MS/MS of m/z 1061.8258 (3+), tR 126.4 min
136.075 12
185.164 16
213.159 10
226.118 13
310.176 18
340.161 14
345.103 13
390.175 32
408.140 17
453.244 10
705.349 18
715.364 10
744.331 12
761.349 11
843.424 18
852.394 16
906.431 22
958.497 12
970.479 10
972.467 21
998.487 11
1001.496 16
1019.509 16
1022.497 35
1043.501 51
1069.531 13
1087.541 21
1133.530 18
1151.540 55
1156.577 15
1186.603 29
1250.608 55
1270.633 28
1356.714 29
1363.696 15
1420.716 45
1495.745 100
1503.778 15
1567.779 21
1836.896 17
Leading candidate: QTVTSLM(+15.99)EIMYEDMPQNLAEQYEIYK
Confidence: 90%
Chemical formula: C139H215N31O48S3 | Calculated monoisotopic mass: 3182.4498 Da | Share of listed intensity explained: 43% | Backbone bonds with an ion: 10 of 25 | Observed mass: 3182.456 Da
Peaks accounted for:
136.075 12 Y immonium
185.164 16 ?
213.159 10 ?
226.118 13 ?
310.176 18 y2
340.161 14 internal PQN
345.103 13 ?
390.175 32 ?
408.140 17 internal YED
453.244 10 internal PQNL
705.349 18 ?
715.364 10 y5
744.331 12 ?
761.349 11 ?
843.424 18 y6
852.394 16 ?
906.431 22 b8
958.497 12 ?
970.479 10 ?
972.467 21 y7
998.487 11 ?
1001.496 16 b9-H2O
1019.509 16 b9
1022.497 35 ?
1043.501 51 y8
1069.531 13 ?
1087.541 21 ?
1133.530 18 b10-NH3
1151.540 55 ?
1156.577 15 y9
1186.603 29 ?
1250.608 55 ?
1270.633 28 y10
1356.714 29 ?
1363.696 15 ?
1420.716 45 ?
1495.745 100 y12
1503.778 15 ?
1567.779 21 ?
1836.896 17 ?

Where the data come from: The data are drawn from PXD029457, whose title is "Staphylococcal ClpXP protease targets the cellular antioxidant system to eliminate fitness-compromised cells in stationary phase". Organism: Staphylococcus aureus. The digestion used trypsin. Recorded on Orbitrap Fusion Lumos.